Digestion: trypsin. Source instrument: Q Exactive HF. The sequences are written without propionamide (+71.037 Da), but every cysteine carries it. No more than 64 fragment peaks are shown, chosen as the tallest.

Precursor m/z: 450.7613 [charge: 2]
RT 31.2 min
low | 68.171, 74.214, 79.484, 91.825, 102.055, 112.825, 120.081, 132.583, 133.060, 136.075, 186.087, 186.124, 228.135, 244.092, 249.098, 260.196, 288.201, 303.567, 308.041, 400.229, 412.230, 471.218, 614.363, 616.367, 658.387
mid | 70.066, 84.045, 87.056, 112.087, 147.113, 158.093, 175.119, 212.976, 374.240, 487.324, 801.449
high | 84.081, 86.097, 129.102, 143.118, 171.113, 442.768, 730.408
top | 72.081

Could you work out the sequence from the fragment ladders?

The neutral mass of the precursor (m/z 450.7613, 2+) is 899.508 Da.

Take water plus a proton (19.018) as the start and read the y series from the C-terminus:
y1 147.113: +128.095 = K
y2 260.196: +113.083 = L/I
y3 374.240: +114.044 = N
y4 487.324: +113.084 = L/I
y5 616.367: +129.043 = E
y6 730.408: +114.041 = N
y7 801.449: +71.041 = A
Delta mass, final y ion to intact peptide (MH+): 99.07 = V

Result: VANELNLK, 899.508 Da (calculated). Caveat: nothing in these steps tells L from I.

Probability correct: 99%
Annotated peaks:
ion	m/z
imm. V	72.08
a2	143.12
imm. L/I	86.10
b2	171.11
y1-H2O	129.10
imm. K-NH3	84.08
y6	730.41
y7	801.45
y1	147.11
imm. N	87.06
internal AN-CO	158.09
y4	487.32
y3	374.24
imm. E-H2O	84.05
y5	616.37
internal NELN	471.22
internal AN	186.09
imm. E	102.06
y2	260.20
internal NE	244.09
internal LN	228.14